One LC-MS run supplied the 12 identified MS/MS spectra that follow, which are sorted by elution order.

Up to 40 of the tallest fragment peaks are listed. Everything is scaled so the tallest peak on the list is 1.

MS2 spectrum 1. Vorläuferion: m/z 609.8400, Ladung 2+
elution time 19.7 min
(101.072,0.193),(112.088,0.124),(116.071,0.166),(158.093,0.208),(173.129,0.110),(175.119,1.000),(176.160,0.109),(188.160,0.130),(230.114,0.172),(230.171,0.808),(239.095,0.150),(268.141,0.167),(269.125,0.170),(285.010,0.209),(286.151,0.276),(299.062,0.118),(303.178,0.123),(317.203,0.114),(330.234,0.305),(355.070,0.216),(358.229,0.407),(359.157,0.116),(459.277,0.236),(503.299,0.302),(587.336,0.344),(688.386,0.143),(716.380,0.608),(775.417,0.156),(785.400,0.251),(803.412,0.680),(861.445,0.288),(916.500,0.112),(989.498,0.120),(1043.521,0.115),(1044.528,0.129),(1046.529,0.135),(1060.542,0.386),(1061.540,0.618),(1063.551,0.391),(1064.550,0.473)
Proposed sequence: (+229.16)-QTQESIQR
Estimated confidence: 0.99
Matched intensity: 63% | Stretches of unproven order: none
Assigned peaks:
y(1): 175.12
y(2): 303.18
y(4): 503.30
y(7): 861.45
b(1): 358.23
b(2): 459.28
b(3): 587.34
b(4): 716.38
b(5): 803.41
b(6): 916.50
y(1)-NH3: 158.09
y(2)-NH3: 286.15
b(5)-H2O: 785.40
a(1): 330.23
a(4): 688.39
a(5): 775.42
internal TQ: 230.11
internal TQE: 359.16
Imm-Q: 101.07
Imm-R-NH3: 112.09
whole tag: 230.17

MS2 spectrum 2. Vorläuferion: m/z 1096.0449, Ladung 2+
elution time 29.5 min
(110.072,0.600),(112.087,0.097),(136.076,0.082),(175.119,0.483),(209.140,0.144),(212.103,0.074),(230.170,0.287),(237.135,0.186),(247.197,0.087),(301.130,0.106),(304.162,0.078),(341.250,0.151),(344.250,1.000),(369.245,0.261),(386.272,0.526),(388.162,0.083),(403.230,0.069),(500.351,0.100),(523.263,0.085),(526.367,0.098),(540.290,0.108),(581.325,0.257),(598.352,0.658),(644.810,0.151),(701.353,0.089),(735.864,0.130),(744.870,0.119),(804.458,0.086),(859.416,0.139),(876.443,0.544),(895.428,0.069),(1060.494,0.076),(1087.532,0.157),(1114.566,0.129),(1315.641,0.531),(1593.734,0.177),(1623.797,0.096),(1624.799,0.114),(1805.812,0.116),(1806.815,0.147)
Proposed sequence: (+229.16)-RPDYDGGSPNLSYHVER
Estimated confidence: 0.99
Matched intensity: 76% | Protein: Titin (Ttn, A2ASS6) | Protein positions: 19912-19928 | Protein's organism: Mus musculus | Stretches of unproven order: P2-D3, Y4-D5, G6-S8, P9-N10
Assigned peaks:
y(1): 175.12
y(2): 304.16
y(3): 403.23
y(4): 540.29
y(9): 1114.57
y(12): 1315.64
y(14): 1593.73
y(16): 1805.81
b(1): 386.27
b(3): 598.35
b(5): 876.44
b(10)++: 644.81
b(11)++: 701.35
b(12)++: 744.87
y(4)-NH3: 523.26
b(3)-NH3: 581.33
b(5)-NH3: 859.42
b(8)-NH3: 1060.49
b(12)-H2O++: 735.86
prec-NH3++: 1087.53
internal HV-CO: 209.14
internal PN: 212.10
internal HV: 237.14
internal YH: 301.13
internal SYH: 388.16
Imm-H: 110.07
Imm-R-NH3: 112.09
Imm-Y: 136.08
whole tag: 230.17
y(16) isotope: 1806.82

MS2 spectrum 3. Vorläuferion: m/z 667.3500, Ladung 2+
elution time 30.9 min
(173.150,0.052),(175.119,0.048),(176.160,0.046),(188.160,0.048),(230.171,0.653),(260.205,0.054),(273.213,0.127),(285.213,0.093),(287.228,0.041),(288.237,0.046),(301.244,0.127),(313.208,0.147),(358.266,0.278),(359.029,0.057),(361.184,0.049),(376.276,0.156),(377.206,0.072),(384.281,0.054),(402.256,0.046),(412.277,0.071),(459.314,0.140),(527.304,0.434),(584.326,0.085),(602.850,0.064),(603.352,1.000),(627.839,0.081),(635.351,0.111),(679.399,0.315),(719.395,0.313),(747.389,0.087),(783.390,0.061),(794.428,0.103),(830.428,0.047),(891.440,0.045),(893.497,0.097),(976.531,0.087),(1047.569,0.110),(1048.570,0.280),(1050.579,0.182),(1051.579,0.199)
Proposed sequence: (+229.16)-M(+15.99)VDGYM(+15.99)K(+229.16)
Estimated confidence: 0.90
Matched intensity: 43% | Protein: Histone-lysine N-methyltransferase Smyd1 (Smyd1, P97443) | Protein positions: 377-383 | Protein's organism: Mus musculus | Stretches of unproven order: V2-M6
Assigned peaks:
y(1): 376.28
b(1): 377.21
y(1)-H2O: 358.27
y(2)-CH4SO: 459.31
y(4)-CH4SO: 679.40
y(5)-CH4SO: 794.43
y(6)-CH4SO: 893.50
b(2)-CH4SO: 412.28
b(3)-CH4SO: 527.30
b(4)-CH4SO: 584.33
b(5)-CH4SO: 747.39
prec-CH4SO++: 635.35
whole tag: 230.17

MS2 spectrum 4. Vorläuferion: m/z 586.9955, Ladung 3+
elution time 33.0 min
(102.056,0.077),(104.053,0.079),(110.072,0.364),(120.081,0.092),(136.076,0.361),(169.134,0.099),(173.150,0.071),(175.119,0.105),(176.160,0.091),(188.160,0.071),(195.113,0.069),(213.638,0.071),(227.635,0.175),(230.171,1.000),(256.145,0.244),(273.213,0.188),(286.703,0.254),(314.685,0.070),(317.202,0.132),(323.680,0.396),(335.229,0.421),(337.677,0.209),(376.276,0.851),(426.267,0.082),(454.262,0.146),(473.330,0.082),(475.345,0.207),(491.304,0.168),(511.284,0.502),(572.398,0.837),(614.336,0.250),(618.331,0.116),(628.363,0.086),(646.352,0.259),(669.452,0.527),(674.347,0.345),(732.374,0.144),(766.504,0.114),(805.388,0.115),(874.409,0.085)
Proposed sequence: (+229.16)-SHGYMSTPPPVK(+229.16)
Estimated confidence: 0.99
Matched intensity: 77% | Protein: Protein FAM210A (Fam210a, Q8BGY7) | Protein positions: 219-230 | Protein's organism: Mus musculus | Stretches of unproven order: S6-T7
Assigned peaks:
y(1): 376.28
y(2): 475.35
y(3): 572.40
y(3)++: 286.70
y(4): 669.45
y(4)++: 335.23
y(5): 766.50
b(1): 317.20
b(2): 454.26
b(2)++: 227.64
b(3): 511.28
b(3)++: 256.15
b(4): 674.35
b(4)++: 337.68
b(5): 805.39
b(6)-H2O: 874.41
a(2): 426.27
a(4): 646.35
internal PP: 195.11
Imm-M: 104.05
Imm-H: 110.07
Imm-Y: 136.08
whole tag: 230.17

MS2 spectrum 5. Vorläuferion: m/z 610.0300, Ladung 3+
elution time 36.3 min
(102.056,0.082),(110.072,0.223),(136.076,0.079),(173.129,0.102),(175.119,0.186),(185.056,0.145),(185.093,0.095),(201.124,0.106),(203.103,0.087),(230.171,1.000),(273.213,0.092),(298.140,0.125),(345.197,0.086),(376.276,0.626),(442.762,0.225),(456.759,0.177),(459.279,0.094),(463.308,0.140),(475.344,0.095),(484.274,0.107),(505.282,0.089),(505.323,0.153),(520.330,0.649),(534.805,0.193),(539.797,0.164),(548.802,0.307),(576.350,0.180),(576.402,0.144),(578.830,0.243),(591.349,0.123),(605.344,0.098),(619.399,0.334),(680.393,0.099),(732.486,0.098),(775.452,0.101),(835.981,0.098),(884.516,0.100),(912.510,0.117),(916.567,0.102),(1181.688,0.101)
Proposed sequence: (+229.16)-DRPVSQPSLVGSK(+229.16)
Estimated confidence: 0.99
Matched intensity: 62% | Protein: Serine/threonine-protein kinase WNK1 (Wnk1, P83741) | Protein positions: 161-173 | Protein's organism: Mus musculus | Stretches of unproven order: R2-Q6
Assigned peaks:
y(1): 376.28
y(2): 463.31
y(3): 520.33
y(4): 619.40
y(5): 732.49
y(7): 916.57
b(1): 345.20
b(6): 912.51
b(6)++: 456.76
b(7)++: 505.28
b(8)++: 548.80
b(9)++: 605.34
b(2)-NH3: 484.27
b(4)-NH3: 680.39
b(8)-H2O++: 539.80
a(6): 884.52
internal SL-CO: 173.13
internal PS: 185.09
internal SL: 201.12
whole tag: 230.17

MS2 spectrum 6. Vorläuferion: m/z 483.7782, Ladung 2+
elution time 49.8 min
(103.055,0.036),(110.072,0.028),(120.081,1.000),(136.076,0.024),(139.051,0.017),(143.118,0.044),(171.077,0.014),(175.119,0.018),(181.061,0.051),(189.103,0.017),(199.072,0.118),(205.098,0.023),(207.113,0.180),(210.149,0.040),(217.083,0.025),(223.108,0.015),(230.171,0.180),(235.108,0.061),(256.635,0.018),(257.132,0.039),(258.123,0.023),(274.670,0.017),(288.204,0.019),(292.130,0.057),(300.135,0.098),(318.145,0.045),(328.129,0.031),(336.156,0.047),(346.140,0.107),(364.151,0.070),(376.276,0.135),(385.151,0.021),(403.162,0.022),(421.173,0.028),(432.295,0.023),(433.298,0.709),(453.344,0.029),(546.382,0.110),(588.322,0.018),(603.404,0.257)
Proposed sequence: (+42.01)-SSFGIGK(+229.16)
Estimated confidence: 0.99
Matched intensity: 82% | Protein: Echinoderm microtubule-associated protein-like 2 (Eml2, Q7TNG5) | Protein positions: 2-8 | Protein's organism: Mus musculus | Stretches of unproven order: S1-S2
Assigned peaks:
y(1): 376.28
y(2): 433.30
y(3): 546.38
y(4): 603.40
b(2): 217.08
b(3): 364.15
b(4): 421.17
b(2)-H2O: 199.07
b(3)-H2O: 346.14
b(4)-H2O: 403.16
a(3): 336.16
internal FG: 205.10
internal SF-CO: 207.11
internal SF: 235.11
internal SFG: 292.13
Imm-F: 120.08
whole tag: 230.17

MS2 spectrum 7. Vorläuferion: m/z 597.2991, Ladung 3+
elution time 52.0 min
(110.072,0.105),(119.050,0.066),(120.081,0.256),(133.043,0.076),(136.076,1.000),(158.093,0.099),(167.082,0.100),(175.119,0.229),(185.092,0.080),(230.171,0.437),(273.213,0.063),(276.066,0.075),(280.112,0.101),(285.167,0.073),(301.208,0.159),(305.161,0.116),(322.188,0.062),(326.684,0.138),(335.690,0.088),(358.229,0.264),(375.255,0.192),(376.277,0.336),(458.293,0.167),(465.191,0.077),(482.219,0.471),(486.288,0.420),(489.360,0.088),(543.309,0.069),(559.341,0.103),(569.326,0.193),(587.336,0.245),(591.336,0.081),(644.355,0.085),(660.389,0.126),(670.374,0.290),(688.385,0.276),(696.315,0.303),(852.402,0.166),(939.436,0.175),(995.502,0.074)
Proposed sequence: (+229.16)-AGQTTYSGVVDC(+57.02)FR
Estimated confidence: 0.99
Matched intensity: 79% | Protein: Electrogenic aspartate/glutamate antiporter SLC25A12, mitochondrial (Slc25a12, Q8BH59) | Protein positions: 552-565 | Protein's organism: Mus musculus | Stretches of unproven order: V10-D11
Assigned peaks:
y(1): 175.12
y(2): 322.19
y(3): 482.22
y(5): 696.32
y(7): 852.40
y(8): 939.44
b(1): 301.21
b(2): 358.23
b(3): 486.29
b(4): 587.34
b(5): 688.39
b(8): 995.50
y(1)-NH3: 158.09
y(2)-NH3: 305.16
y(3)-NH3: 465.19
b(4)-H2O: 569.33
b(5)-H2O: 670.37
a(1): 273.21
a(3): 458.29
a(4): 559.34
a(5): 660.39
internal DC(+57.02): 276.07
Imm-F: 120.08
Imm-C(cam): 133.04
Imm-Y: 136.08
whole tag: 230.17

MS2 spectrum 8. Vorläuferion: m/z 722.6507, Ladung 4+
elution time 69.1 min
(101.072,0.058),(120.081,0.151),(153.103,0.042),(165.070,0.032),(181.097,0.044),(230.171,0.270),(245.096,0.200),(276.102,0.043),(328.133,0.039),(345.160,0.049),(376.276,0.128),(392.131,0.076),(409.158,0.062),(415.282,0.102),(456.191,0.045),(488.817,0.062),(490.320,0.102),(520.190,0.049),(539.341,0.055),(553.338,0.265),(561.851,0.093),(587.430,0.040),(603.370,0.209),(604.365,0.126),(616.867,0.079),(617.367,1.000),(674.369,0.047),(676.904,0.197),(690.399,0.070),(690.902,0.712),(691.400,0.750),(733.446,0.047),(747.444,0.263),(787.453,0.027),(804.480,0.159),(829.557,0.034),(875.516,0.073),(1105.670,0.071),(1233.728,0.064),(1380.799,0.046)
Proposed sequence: (+229.16)-K(+229.16)IEFEQFLPM(+15.99)M(+15.99)QAISNNK(+229.16)
Estimated confidence: 0.99
Matched intensity: 82% | Protein: Myosin light chain 1/3, skeletal muscle isoform (Myl1, P05977) | Protein positions: 101-118 | Protein's organism: Mus musculus | Stretches of unproven order: I2-E3, P9-Q12
Assigned peaks:
y(1): 376.28
y(2): 490.32
y(3): 604.37
y(4): 691.40
y(5): 804.48
y(6): 875.52
b(1): 587.43
b(3): 829.56
b(3)++: 415.28
b(4)++: 488.82
b(5): 1105.67
b(5)++: 553.34
b(6): 1233.73
b(6)++: 617.37
b(7): 1380.80
b(7)++: 690.90
b(8)++: 747.44
y(4)-NH3: 674.37
y(5)-NH3: 787.45
internal PM(+15.99): 245.10
internal M(+15.99)Q: 276.10
internal PM(+15.99)M(+15.99): 392.13
internal PM(+15.99)M(+15.99)Q: 520.19
Imm-Q: 101.07
Imm-F: 120.08
whole tag: 230.17

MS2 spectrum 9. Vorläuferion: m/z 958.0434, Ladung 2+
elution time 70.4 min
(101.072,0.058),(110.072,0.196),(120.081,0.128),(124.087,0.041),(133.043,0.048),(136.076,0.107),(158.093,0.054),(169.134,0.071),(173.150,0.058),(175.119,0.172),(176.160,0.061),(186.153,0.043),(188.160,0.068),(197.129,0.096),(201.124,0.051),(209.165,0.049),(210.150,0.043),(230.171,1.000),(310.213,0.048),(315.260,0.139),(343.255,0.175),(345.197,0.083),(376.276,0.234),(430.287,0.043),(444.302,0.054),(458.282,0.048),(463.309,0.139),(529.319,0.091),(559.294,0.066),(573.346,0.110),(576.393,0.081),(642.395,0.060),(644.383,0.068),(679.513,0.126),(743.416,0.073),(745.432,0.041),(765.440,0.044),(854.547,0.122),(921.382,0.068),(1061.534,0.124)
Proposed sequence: (+229.16)-ITEATSNDVLPVLTGR
Estimated confidence: 0.99
Matched intensity: 49% | Protein: Type II inositol 3,4-bisphosphate 4-phosphatase (Inpp4b, Q6P1Y8) | Protein positions: 682-697 | Protein's organism: Mus musculus | Stretches of unproven order: S6-D8, V9-L10, P11-G15
Assigned peaks:
y(1): 175.12
y(6): 642.40
y(8): 854.55
b(1): 343.26
b(2): 444.30
b(3): 573.35
b(4): 644.38
b(5): 745.43
b(8): 1061.53
y(1)-NH3: 158.09
a(1): 315.26
internal VLP: 310.21
whole tag: 230.17

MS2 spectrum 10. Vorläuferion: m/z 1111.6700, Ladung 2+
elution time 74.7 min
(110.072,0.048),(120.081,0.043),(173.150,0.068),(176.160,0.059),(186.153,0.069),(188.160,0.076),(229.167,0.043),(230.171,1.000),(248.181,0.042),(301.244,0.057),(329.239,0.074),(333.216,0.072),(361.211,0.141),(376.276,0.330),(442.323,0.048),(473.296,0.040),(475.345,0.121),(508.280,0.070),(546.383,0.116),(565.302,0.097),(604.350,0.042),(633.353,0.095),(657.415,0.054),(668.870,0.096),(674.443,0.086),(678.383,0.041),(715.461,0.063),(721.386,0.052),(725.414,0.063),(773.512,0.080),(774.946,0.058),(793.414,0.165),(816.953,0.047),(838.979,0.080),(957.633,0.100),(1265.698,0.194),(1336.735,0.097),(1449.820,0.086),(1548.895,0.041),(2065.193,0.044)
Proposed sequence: (+229.16)-MFGIDK(+229.16)DAIVQAVK(+229.16)
Estimated confidence: 0.99
Matched intensity: 82% | Protein: Transketolase (Tkt, P40142) | Protein positions: 604-617 | Protein's organism: Mus musculus | Stretches of unproven order: K6-D7
Assigned peaks:
y(1): 376.28
y(2): 475.35
y(3): 546.38
y(4): 674.44
y(5): 773.51
y(7): 957.63
y(9)++: 715.46
b(1): 361.21
b(2): 508.28
b(3): 565.30
b(4): 678.38
b(5): 793.41
b(7): 1265.70
b(7)++: 633.35
b(8): 1336.74
b(8)++: 668.87
b(9): 1449.82
b(9)++: 725.41
b(10): 1548.90
b(10)++: 774.95
b(11)++: 838.98
y(4)-NH3: 657.42
a(1): 333.22
internal DK(+229.16): 473.30
Imm-F: 120.08
whole tag: 230.17

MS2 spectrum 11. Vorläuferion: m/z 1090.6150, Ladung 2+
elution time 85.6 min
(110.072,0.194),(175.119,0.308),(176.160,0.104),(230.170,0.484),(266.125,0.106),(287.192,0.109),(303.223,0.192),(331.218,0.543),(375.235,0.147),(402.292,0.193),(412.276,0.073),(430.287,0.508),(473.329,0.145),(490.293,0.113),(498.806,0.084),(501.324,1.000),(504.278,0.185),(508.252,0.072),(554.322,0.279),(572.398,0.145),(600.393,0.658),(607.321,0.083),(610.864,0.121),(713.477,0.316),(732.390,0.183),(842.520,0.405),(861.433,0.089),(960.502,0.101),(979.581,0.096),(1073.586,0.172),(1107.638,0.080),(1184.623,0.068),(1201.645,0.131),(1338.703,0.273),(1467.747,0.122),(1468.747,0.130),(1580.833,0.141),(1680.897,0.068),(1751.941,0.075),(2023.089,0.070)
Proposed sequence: (+229.16)-TVAVLEHQLVEVEETVR
Estimated confidence: 0.99
Matched intensity: 92% | Protein: Tripartite motif-containing protein 72 (Trim72, Q1XH17) | Protein positions: 150-166 | Protein's organism: Mus musculus | Stretches of unproven order: V12-E13, T15-V16
Assigned peaks:
y(1): 175.12
y(3): 375.24
y(4): 504.28
y(6): 732.39
y(7): 861.43
y(8): 960.50
y(9): 1073.59
y(10): 1201.65
y(11): 1338.70
y(12): 1467.75
y(13): 1580.83
b(1): 331.22
b(2): 430.29
b(3): 501.32
b(4): 600.39
b(5): 713.48
b(6): 842.52
b(7): 979.58
b(8): 1107.64
b(8)++: 554.32
b(9)++: 610.86
y(10)-NH3: 1184.62
b(2)-H2O: 412.28
a(1): 303.22
a(2): 402.29
a(3): 473.33
a(4): 572.40
internal HQ: 266.13
internal LEHQ: 508.25
Imm-H: 110.07
whole tag: 230.17
y(12) isotope: 1468.75

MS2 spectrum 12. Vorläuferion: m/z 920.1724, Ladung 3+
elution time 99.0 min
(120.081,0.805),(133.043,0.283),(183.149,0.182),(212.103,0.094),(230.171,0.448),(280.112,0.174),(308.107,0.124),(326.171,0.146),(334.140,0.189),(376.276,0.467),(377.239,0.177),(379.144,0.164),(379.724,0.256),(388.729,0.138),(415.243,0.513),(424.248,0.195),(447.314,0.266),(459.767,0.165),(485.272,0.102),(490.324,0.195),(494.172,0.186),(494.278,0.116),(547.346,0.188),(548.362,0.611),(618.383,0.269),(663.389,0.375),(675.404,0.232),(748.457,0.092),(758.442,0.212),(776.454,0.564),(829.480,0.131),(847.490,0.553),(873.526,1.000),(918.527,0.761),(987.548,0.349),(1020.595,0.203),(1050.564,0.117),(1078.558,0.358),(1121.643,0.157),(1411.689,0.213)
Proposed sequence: (+229.16)-FLGAGTAAC(+57.02)FADLLTFPLDTAK(+229.16)
Estimated confidence: 0.99
Matched intensity: 82% | Protein: Putative mitochondrial transporter UCP3 (Ucp3, P56501) | Protein positions: 17-38 | Protein's organism: Mus musculus | Stretches of unproven order: F10-D12, P17-L18
Assigned peaks:
y(1): 376.28
y(2): 447.31
y(3): 548.36
y(4): 663.39
y(6): 873.53
y(7): 1020.60
y(8): 1121.64
b(1): 377.24
b(2): 490.32
b(3): 547.35
b(4): 618.38
b(5): 675.40
b(6): 776.45
b(7): 847.49
b(8): 918.53
b(9): 1078.56
b(12): 1411.69
b(6)-H2O: 758.44
b(7)-H2O: 829.48
a(6): 748.46
a(9): 1050.56
internal C(+57.02)F-CO: 280.11
internal C(+57.02)F: 308.11
internal PLD: 326.17
internal FAD: 334.14
internal AC(+57.02)F: 379.14
internal C(+57.02)FAD: 494.17
Imm-F: 120.08
Imm-C(cam): 133.04
whole tag: 230.17

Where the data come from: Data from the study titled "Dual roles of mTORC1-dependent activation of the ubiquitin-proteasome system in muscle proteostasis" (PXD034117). Taxonomy: Mus musculus. Proteomics of mouse muscle with chronic mTORC1 stimulation through muscle-specific Tsc1 deletion, with or without PKB/Akt stimulation, compared with controls. The study tests how mTORC1 drives ubiquitin-proteasome system stimulation and muscle atrophy. Recorded for this sample: material: skeletal muscle. Protease used: trypsin. Acquisition was done on Q Exactive HF.